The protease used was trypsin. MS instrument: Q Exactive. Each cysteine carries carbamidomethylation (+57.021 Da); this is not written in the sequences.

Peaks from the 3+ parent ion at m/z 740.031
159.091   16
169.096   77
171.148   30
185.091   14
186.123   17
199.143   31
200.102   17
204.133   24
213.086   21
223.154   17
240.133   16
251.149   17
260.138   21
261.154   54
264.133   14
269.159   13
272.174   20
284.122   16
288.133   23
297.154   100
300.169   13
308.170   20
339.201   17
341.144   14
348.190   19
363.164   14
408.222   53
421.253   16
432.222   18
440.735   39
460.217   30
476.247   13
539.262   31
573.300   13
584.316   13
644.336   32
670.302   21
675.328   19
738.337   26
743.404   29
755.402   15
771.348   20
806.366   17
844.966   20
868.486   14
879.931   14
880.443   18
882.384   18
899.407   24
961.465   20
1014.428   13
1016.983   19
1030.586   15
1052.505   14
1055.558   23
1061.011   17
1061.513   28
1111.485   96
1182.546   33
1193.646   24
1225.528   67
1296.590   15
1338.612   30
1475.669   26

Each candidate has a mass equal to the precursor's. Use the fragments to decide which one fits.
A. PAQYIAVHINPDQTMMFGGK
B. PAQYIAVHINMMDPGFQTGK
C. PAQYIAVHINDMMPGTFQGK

Option A, PAQYIAVHINPDQTMMFGGK. How many b and y ions does each candidate match? 23 for A, 16 for B and 17 for C.

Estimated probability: 99%
Ions assigned: b3 297.154 | y10 1111.485 | b2 169.096 | y11 1225.528 | y3 261.154 | y4 408.222 | b8++ 440.735 | b6 644.336 | y5 539.262 | b4 460.217 | y12 1338.612 | b7 743.404 | y19++ isotope 1061.513 | y13 1475.669 | y13++ 738.337 | y8 899.407 | y2 204.133 | y6 670.302 | internal PD 213.086 | internal AVH 308.170 | y7 771.348 | y17++ 961.465 | internal YIA 348.190 | y18-NH3++ 1016.983 | y8-NH3 882.384 | b8-NH3++ 432.222 | internal AQ 200.102 | y19++ 1061.011 | internal HI 251.149 | y2-H2O 186.123 | internal HI-CO 223.154 | internal IAVH 421.253 | y19-NH3++ 1052.505 | internal PD-CO 185.091 | y16++ 879.931 | internal AQY 363.164 | internal PDQ 341.144 | internal AQYI 476.247 | a3 269.159 | y9 1014.428 | b5 573.300